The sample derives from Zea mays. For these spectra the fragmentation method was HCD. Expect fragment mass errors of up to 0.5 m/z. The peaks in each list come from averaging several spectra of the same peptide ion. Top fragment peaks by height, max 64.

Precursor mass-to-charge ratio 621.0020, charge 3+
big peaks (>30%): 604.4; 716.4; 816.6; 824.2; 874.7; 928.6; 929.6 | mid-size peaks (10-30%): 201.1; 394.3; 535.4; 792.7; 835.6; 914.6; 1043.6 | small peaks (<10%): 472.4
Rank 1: ITTERDVLVETDVVSGK
Confidence: 90%
Mods: none
Elemental formula: C79H137N21O30
Calculated monoisotopic mass: 1859.9840 Da
Cleavages seen: 5 of 16
Ions assigned: y5-NH3 (472.4), y6 (604.4), b6 (716.4), y15^2 (824.2), y16^2 (874.7), b8 (928.6), b8+i (929.6)